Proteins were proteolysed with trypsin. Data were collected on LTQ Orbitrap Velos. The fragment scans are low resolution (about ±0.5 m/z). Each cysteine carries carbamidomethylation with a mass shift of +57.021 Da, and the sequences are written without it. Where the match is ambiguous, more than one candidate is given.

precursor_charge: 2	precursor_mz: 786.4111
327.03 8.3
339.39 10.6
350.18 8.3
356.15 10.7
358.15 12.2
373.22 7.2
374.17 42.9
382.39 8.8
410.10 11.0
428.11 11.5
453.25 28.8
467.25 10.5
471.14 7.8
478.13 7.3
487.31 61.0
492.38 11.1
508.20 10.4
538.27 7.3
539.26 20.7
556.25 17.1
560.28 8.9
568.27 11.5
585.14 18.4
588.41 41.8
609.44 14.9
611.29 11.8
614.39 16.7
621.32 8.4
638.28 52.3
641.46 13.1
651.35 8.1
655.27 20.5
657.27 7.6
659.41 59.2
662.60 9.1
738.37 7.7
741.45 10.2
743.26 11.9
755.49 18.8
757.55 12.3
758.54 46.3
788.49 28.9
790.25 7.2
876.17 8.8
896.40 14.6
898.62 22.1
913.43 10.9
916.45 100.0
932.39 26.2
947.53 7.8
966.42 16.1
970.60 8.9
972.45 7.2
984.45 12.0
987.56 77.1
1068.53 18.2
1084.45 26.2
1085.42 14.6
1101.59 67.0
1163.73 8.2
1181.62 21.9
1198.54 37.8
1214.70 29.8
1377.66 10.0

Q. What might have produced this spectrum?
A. EVELNAQEATLQAR (99%)

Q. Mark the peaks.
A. y8 (916.45), y9 (987.56), y10 (1101.59), y4 (487.31), y6 (659.41), b6-H2O (638.28), y3 (374.17), y5 (588.41), b11 (1198.54), y11 (1214.70), y7 (788.49), b4-H2O (453.25), b11-NH3 (1181.62), b10-NH3 (1068.53), b9-H2O (966.42), b8-NH3 (896.40), b3 (358.15), b9 (984.45), b5-NH3 (568.27), b8 (913.43), y3-H2O (356.15), b4 (471.14)

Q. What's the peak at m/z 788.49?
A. m/z 788.49, ion y7, the last 7 residues (EATLQAR), charge 1+.

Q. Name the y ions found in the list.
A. y3, y4, y5, y6, y7, y8, y9, y10 and y11.

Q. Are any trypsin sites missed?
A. Count: 0.

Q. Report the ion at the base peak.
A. The ion at m/z 916.45 is y8, corresponding to the last 8 residues (QEATLQAR), charge 1+.